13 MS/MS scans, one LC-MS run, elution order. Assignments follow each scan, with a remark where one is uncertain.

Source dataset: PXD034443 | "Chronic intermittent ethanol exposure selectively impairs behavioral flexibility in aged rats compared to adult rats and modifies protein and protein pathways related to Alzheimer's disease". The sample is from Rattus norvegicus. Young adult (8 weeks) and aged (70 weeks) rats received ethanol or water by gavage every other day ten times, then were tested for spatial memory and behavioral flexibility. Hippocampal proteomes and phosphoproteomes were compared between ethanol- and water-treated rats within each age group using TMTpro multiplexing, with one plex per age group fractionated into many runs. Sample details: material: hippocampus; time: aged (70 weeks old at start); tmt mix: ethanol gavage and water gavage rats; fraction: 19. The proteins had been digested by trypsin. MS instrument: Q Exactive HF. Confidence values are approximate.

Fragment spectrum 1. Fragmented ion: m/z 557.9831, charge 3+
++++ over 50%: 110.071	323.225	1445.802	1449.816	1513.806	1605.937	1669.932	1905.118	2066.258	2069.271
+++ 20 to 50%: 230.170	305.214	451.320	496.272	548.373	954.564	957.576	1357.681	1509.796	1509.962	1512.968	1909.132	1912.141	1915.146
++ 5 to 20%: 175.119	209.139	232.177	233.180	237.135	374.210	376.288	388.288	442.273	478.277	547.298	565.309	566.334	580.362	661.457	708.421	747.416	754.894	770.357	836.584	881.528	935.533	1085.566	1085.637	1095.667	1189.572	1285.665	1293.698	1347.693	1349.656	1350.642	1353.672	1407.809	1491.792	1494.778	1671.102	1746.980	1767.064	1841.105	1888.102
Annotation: {"immonium H": 110.071, "y1": 451.320, "intact tag": 305.214, "y2": 580.362, "b7-H2O": 747.416, "b5-H2O": 547.298, "b2": 237.135, "b5": 565.309, "y3": 708.421, "a2": 209.139, "b7-H2O++": 374.210, "b4": 478.277}
Match: HVIQSISAQQEK[TMTpro] - 85%
Calculated monoisotopic mass: 1670.9276 Da
Matched intensity: 13%
Observed mass: 1670.927 Da
Order not shown by the fragments: H1-V2, I3-Q4, I6-Q9

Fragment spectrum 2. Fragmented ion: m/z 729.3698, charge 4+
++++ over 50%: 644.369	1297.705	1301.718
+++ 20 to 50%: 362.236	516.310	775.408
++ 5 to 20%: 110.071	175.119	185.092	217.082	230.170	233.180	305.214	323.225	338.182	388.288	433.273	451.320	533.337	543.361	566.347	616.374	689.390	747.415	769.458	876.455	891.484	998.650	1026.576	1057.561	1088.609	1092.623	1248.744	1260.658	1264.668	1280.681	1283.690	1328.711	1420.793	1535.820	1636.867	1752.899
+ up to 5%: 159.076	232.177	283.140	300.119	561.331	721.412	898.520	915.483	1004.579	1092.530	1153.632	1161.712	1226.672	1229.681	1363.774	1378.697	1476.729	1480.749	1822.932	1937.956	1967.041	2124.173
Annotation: {"b4": 644.369, "b3": 516.310, "b1": 362.236, "b5": 775.408, "y7": 1420.793, "y1": 451.320, "intact tag": 305.214, "y5": 1248.744, "a4": 616.374, "y2": 566.347, "y9": 1636.867, "y3": 998.650, "b6": 876.455, "y8": 1535.820, "a5": 747.415, "y4": 1161.712, "y6": 1363.774, "y11": 1822.932, "y12": 1937.956, "b8": 1092.530, "internal PGQ": 283.140}
Match: [TMTpro]-GPGQMTTN[Deamidated]ADTDGDSYK[TMTpro]DK[TMTpro] - 90%
Calculated monoisotopic mass: 2913.4484 Da
Matched intensity: 40%
Observed mass: 2913.450 Da
Order not shown by the fragments: P2-G3, A9-D10

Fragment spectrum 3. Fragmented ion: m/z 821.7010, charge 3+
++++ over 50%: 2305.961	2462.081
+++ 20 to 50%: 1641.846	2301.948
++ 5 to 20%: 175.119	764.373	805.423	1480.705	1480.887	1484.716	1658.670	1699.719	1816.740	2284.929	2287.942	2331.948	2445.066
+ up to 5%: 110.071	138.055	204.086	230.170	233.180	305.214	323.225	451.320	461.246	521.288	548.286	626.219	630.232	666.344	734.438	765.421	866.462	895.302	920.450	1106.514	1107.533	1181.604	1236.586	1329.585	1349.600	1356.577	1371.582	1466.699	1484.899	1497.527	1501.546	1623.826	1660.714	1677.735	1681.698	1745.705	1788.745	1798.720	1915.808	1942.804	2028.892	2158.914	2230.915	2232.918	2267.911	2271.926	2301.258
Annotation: {"y7": 805.423, "y15": 1699.719, "y1": 175.119, "b14": 1816.740, "b12": 1658.670, "b4": 764.373, "b15": 1915.808, "y15-H2O": 1681.698, "y17": 1942.804, "y10": 1106.514, "b16": 2028.892, "intact tag": 305.214, "y8": 920.450, "y12": 1349.600, "b13": 1745.705, "a14": 1788.745, "b14-H2O": 1798.720, "y4": 548.286, "b2": 521.288}
Match: [TMTpro]-SEQDQAENEGEDSAVLMER with a sodium ion in place of a proton (+21.982 Da) (unlocalised) - 90%
Observed mass: 2462.081 Da

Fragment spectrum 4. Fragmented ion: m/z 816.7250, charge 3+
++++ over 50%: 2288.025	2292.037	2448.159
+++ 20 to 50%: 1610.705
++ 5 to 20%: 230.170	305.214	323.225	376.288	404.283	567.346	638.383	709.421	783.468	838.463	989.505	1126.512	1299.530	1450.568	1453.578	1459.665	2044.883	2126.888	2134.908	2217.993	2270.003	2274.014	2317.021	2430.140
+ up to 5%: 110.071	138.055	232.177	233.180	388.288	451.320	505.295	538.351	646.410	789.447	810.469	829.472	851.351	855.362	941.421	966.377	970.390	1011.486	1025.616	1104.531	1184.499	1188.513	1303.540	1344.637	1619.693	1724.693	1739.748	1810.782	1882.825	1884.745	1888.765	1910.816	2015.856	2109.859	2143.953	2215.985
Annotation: {"precursor": 2448.159, "y11": 1610.705, "y15": 2044.883, "b1": 404.283, "b5": 838.463, "b11": 1459.665, "intact tag": 305.214, "a1": 376.288, "b2": 567.346, "b4": 709.421, "b3": 638.383, "y5": 989.505, "y2": 538.351, "b10": 1344.637, "a14": 1882.825, "y13": 1810.782, "y1": 451.320, "y12": 1739.748, "y6": 1104.531, "b14": 1910.816, "a5": 810.469, "b12": 1619.693, "y4": 829.472, "y14++": 941.421}
Match: [TMTpro]-VYAAEPSNADDC[Carbamidomethyl]YQSK[TMTpro] with a sodium ion in place of a proton (+21.982 Da) (unlocalised) - 90%
Observed mass: 2447.153 Da

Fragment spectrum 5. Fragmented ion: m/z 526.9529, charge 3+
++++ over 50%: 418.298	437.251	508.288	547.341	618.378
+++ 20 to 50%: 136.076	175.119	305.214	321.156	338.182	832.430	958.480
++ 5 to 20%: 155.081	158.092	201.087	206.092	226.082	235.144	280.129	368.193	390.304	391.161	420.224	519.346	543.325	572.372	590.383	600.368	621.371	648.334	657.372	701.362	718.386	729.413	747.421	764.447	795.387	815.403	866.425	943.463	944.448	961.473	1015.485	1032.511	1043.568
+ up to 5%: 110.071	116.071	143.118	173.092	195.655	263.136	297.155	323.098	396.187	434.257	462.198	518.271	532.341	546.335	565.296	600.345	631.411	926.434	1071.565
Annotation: {"b2": 547.341, "b1": 418.298, "y4": 508.288, "y3": 437.251, "b3": 618.378, "y1": 175.119, "y7": 832.430, "y2": 338.182, "y2-NH3": 321.156, "b6": 958.480, "immonium Y": 136.076, "intact tag": 305.214, "a1": 390.304, "b4": 747.421, "y6": 718.386, "y8": 961.473, "y5": 621.371, "y8-NH3": 944.448, "b3-H2O": 600.368, "y6-NH3": 701.362, "a2": 519.346, "y7-NH3": 815.403, "y1-NH3": 158.092, "a3": 590.383, "a7": 1043.568, "y9": 1032.511, "y8-H2O": 943.463, "b4-H2O": 729.413, "internal EA": 201.087, "y3-NH3": 420.224, "y9-NH3": 1015.485, "internal EA-CO": 173.092, "internal NN[Ammonia-loss]LA": 396.187, "b7": 1071.565}
Match: [TMTpro]-LEAENN[Ammonia-loss]LAVYR - 75%
Observed mass: 1577.837 Da

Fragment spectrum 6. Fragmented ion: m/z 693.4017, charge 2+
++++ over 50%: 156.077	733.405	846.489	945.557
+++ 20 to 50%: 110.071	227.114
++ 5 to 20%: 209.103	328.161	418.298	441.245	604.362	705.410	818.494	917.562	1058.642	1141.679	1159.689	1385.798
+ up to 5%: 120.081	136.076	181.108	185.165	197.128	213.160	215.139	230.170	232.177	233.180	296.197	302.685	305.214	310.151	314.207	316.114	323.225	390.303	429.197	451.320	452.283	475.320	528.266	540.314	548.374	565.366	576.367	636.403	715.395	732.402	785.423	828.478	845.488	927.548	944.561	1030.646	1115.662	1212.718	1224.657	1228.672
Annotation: {"b5": 846.489, "y1": 156.077, "b4": 733.405, "b6": 945.557, "immonium H": 110.071, "y2": 227.114, "b7": 1058.642, "y3": 328.161, "b1": 418.298, "b3": 604.362, "a5": 818.494, "b8-H2O": 1141.679, "precursor": 1385.798, "b8": 1159.689, "y4": 441.245, "y2-H2O": 209.103, "a6": 917.562, "a4": 705.410, "intact tag": 305.214, "a1": 390.303, "internal VIT-H2O": 296.197, "b2": 475.320, "internal IT-H2O": 197.128, "b9-H2O": 1212.718, "y5": 540.314, "internal GEEI": 429.197, "internal IV-CO": 185.165, "internal IT": 215.139, "internal IV": 213.160, "internal GEE": 316.114, "y3-H2O": 310.151, "a7": 1030.646, "a3": 576.367, "b5-H2O": 828.478, "internal VIT": 314.207, "b6-H2O": 927.548, "b4-H2O": 715.395}
Match: [TMTpro]-IGEEIVITAH - 99%
Calculated monoisotopic mass: 1384.7887 Da
Matched intensity: 93%
Observed mass: 1384.789 Da
Order not shown by the fragments: none

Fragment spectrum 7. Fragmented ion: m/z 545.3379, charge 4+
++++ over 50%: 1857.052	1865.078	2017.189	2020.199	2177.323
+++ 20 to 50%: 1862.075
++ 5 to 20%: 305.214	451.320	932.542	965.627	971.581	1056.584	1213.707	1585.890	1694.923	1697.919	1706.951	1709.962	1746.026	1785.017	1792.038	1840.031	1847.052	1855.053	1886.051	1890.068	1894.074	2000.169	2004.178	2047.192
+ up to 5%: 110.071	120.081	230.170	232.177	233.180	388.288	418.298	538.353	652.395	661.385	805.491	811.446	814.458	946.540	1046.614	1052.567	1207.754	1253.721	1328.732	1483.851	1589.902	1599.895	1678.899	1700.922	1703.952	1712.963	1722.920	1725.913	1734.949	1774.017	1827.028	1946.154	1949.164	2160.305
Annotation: no assignments
Match: no peptide assigned
Observed mass: 2177.322 Da

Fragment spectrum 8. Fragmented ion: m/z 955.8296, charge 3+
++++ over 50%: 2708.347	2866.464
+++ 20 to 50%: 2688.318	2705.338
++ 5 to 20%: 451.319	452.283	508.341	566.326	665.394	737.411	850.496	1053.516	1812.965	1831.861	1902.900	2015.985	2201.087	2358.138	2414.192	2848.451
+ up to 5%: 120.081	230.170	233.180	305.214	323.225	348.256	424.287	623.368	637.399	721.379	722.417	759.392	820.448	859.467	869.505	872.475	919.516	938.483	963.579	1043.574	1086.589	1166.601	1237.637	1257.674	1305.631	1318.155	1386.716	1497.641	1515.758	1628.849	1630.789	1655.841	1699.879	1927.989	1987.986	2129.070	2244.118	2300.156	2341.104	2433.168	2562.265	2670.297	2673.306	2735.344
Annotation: {"y2": 508.341, "b15": 1902.900, "b19": 2358.138, "b7": 1053.516, "b14": 1831.861, "y4": 737.411, "y5": 850.496, "b1": 452.283, "b16": 2015.985, "b2": 566.326, "y18": 2201.087, "y14": 1812.965, "b3": 665.394, "y20": 2414.192, "y1": 451.319, "intact tag": 305.214, "y10": 1386.716, "y11": 1515.758, "b6": 938.483, "y15": 1927.989, "b9": 1237.637, "b8": 1166.601, "y3": 623.368, "y19": 2300.156, "a3": 637.399, "b17": 2129.070, "a1": 424.287, "y13": 1699.879, "y12": 1628.849, "y6": 963.579, "b4": 722.417, "a16": 1987.986, "b19-NH3": 2341.104, "immonium F": 120.081, "b12": 1630.789}
Match: [TMTpro]-FNVGTDDIAIEESNAIINDGK[TMTpro] and a sodium ion in place of a proton (+21.982 Da), position not fixed by the fragments - 90%
Observed mass: 2864.467 Da

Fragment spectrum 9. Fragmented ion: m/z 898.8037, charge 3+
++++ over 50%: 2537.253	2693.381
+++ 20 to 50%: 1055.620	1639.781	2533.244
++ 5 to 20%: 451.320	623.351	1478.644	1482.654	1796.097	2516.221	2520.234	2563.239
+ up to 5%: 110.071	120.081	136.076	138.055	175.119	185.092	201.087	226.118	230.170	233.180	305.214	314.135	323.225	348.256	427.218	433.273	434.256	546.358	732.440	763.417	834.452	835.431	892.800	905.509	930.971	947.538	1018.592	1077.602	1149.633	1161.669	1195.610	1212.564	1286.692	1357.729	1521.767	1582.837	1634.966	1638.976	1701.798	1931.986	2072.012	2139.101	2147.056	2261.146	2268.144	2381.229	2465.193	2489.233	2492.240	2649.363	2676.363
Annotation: {"y11": 1055.620, "b12": 1639.781, "y1": 175.119, "y22": 2261.146, "b6": 947.538, "y19": 1931.986, "b4": 763.417, "b5": 834.452, "intact tag": 305.214, "precursor-H2O+++": 892.800, "b8": 1195.610, "internal DPIT": 427.218, "b1": 434.256, "y18++": 930.971}
Match: [TMTpro]-ELSEALPETPMDPITGVGVVASR and a sodium ion in place of a proton (+21.982 Da), position not fixed by the fragments - 40%
Observed mass: 2693.389 Da

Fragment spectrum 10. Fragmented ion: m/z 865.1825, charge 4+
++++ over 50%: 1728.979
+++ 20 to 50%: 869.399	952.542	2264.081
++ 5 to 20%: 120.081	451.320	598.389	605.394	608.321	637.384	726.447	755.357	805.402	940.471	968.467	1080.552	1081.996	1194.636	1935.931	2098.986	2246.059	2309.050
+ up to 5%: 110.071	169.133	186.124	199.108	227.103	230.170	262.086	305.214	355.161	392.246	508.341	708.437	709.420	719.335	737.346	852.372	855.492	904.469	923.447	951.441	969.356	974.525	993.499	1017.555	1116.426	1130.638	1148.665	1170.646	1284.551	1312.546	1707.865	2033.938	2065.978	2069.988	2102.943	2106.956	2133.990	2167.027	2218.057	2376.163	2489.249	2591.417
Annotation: {"y17": 2264.081, "b5": 869.399, "y5": 952.542, "b6": 968.467, "b4": 755.357, "y1": 451.320, "a6": 940.471, "y17-H2O": 2246.059, "b3": 608.321, "y2": 598.389, "immonium F": 120.081, "b5-CH4SO": 805.402, "b8": 1194.636, "y3": 726.447, "b17-CH4SO": 2098.986, "y16": 2167.027, "b6-CH4SO": 904.469, "y15": 2065.978, "b7-CH4SO": 1017.555, "y7": 1148.665, "internal PE": 227.103, "internal PT": 199.108, "internal PEQ": 355.161, "b4-H2O": 737.346, "b6-NH3": 951.441, "b5-NH3": 852.372, "intact tag": 305.214, "y4": 855.492, "internal M[Oxidation]N": 262.086, "b16": 2033.938, "b8-CH4SO": 1130.638, "y3-NH3": 709.420, "y3-H2O": 708.437, "b1": 392.246}
Match: [TMTpro]-SSEM[Oxidation]NVLIPTEGGDFNEFPVPEQFK[TMTpro] with a sodium ion in place of a proton (+21.982 Da) (unlocalised) - 90%
Observed mass: 3456.701 Da

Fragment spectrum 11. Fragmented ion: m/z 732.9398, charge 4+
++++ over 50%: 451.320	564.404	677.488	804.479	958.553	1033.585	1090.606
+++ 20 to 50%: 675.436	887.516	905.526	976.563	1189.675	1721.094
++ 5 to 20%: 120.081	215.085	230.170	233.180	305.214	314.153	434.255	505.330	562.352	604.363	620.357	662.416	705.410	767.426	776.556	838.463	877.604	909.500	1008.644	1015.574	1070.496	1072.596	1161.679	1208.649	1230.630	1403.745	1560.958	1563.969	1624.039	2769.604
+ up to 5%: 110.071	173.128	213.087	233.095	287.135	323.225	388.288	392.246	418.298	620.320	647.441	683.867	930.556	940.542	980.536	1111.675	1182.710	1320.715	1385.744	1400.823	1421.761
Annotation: no assignments
Match: unassigned
Observed mass: 2927.730 Da

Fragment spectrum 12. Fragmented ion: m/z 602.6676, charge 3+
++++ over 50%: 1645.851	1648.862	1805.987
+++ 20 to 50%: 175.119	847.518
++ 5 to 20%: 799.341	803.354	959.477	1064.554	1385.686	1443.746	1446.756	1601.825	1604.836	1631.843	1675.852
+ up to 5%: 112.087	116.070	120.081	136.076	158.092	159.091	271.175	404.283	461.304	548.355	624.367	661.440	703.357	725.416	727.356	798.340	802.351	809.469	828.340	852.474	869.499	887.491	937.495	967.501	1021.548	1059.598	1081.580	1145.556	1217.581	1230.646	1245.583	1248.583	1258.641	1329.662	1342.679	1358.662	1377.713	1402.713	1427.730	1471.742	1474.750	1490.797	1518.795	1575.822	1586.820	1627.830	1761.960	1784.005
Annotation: {"precursor": 1805.987, "y6": 847.518, "y1": 175.119, "b6": 959.477, "y8-NH3": 1064.554, "y11-NH3": 1385.686, "b8": 1258.641, "immonium F": 120.081, "b2": 461.304, "b3": 624.367, "b10": 1518.795, "immonium Y": 136.076, "b7": 1145.556, "y2-NH3": 271.175, "y11": 1402.713, "y4": 548.355, "y1-NH3": 158.092, "y8": 1081.580, "y5": 661.440, "b4": 725.416, "immonium W": 159.091, "a10": 1490.797, "y7-NH3": 967.501, "b1": 404.283, "a8": 1230.646, "immonium R-NH3": 112.087}
Match: [TMTpro]-VGYTPDWIFLLR + a sodium ion in place of a proton (+21.982 Da) (site open) - 90%
Observed mass: 1804.981 Da

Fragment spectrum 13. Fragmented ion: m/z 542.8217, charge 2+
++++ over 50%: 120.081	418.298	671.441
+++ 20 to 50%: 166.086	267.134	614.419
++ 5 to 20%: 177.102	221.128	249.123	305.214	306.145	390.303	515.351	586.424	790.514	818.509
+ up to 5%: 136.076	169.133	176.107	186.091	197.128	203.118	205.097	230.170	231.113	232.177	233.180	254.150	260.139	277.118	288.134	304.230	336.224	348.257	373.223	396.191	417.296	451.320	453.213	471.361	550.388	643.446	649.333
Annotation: {"b1": 418.298, "immonium F": 120.081, "b4": 671.441, "y1": 166.086, "y2": 267.134, "b3": 614.419, "a1": 390.303, "b2": 515.351, "y2-H2O": 249.123, "a5": 790.514, "b5": 818.509, "intact tag": 305.214, "a3": 586.424, "internal GF-CO": 177.102, "internal GFT": 306.145, "y3-H2O": 396.191, "internal PVG": 254.150, "internal GF": 205.097, "internal PV-CO": 169.133, "y4-H2O": 453.213, "internal PV": 197.128, "internal GFT-H2O": 288.134, "y6-H2O": 649.333, "a4": 643.446}
Match: [TMTpro]-LPVGFTF - 99%
Calculated monoisotopic mass: 1083.6289 Da
Matched intensity: 92%
Observed mass: 1083.629 Da
Order not shown by the fragments: none